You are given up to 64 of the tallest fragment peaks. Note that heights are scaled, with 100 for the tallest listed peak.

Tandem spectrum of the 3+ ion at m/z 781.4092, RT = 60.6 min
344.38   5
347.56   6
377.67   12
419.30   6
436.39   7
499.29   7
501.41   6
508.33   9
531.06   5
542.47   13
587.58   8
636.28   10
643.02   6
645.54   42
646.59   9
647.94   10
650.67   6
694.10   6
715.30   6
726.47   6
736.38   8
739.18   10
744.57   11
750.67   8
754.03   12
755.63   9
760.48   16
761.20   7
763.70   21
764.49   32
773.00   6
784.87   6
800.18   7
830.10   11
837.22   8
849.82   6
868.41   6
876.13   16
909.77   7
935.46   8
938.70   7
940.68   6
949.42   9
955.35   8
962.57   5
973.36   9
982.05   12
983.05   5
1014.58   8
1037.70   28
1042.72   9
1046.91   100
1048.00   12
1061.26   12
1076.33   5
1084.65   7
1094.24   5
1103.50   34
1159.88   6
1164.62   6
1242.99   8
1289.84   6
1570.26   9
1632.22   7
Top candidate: HIEFQVLADKFGNVVHFGER
Assignment confidence: 99%
Competing matches: none close
Molecular formula: C108H160N30O29; Error: +3.8 ppm; Matched intensity: 45%; Backbone bonds with an ion: 12 of 19; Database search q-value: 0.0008; Observed mass: 2341.206 Da
Assigned peaks: 344.38 (y3-NH3); 377.67 (b6++); 508.33 (y4); 645.54 (y5 or y11++); 744.57 (y6); 750.67 (b13++); 800.18 (b14++); 849.82 (b15++); 938.70 (b8); 940.68 (y8-NH3); 973.36 (y17-H2O++); 982.05 (y17++); 1014.58 (y9); 1037.70 (y18-H2O++); 1046.91 (y18++); 1084.65 (b19++); 1094.24 (y19-H2O++); 1103.50 (y19++); 1164.62 (b10-NH3); 1289.84 (y11)

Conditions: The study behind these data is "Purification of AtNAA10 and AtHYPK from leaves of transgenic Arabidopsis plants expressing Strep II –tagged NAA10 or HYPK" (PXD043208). Sample source (organism): Arabidopsis thaliana. Recorded for this sample: material: leaf; time: 6 weeks after germination; medium: soil, short-day; extract: Strep-Tactin XT affinity pull-down eluate. Digestion enzyme: trypsin. Instrument: Q Exactive HF, CID. Fragment masses are of low resolution, good to about 0.5 m/z.